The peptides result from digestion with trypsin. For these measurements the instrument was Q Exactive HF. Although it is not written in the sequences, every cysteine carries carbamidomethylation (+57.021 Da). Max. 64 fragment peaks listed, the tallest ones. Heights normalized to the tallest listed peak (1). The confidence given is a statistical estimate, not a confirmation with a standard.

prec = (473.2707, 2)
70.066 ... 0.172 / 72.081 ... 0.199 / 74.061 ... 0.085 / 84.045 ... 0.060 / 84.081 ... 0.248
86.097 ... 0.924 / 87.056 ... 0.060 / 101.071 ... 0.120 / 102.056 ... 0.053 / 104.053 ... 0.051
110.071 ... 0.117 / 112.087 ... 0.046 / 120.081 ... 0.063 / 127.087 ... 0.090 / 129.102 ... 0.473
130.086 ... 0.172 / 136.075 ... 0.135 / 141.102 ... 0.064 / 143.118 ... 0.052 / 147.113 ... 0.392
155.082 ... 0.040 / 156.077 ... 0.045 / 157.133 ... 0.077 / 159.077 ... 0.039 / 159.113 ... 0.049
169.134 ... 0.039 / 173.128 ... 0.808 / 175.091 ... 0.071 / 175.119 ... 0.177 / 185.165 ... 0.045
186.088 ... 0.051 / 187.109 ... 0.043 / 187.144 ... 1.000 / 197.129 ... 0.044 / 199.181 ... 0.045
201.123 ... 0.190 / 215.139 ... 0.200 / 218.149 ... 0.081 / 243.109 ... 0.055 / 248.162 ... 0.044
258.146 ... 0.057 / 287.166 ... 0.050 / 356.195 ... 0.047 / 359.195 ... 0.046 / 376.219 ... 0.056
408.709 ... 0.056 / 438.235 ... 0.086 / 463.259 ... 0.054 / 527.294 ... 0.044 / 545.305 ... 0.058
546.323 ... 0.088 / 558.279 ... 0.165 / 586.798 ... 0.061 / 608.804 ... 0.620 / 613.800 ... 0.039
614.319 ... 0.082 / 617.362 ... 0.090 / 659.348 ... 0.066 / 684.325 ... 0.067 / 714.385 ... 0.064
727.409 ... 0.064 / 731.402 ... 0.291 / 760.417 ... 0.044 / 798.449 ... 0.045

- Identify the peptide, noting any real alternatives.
  TINAGIQTK
Reliability: secure

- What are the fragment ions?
  147.113 = y1, 248.162 = y2, 376.219 = y3, 546.323 = y5, 617.362 = y6, 731.402 = y7, 215.139 = b2, 129.102 = y1-H2O, 130.086 = y1-NH3, 359.195 = y3-NH3, 714.385 = y7-NH3, 197.129 = b2-H2O, 74.061 = a1, 187.144 = a2, 243.109 = int(NAG), 356.195 = int(INAG), 84.045 = imm(Q-NH3), 84.081 = imm(K-NH3), 86.097 = imm(L/I), 87.056 = imm(N), 101.071 = imm(Q)

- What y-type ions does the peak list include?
  y1, y2, y3, y5, y6 and y7.

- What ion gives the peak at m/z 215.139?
  m/z 215.139 corresponds to b2, i.e. the first 2 residues (TI), charge 1+.

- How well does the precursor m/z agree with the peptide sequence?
  Computed m/z 473.2718, giving -2.4 ppm error.

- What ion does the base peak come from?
  The peak at m/z 187.144 is assigned to a2, which represents the first 2 residues (TI), charge 1+, minus CO.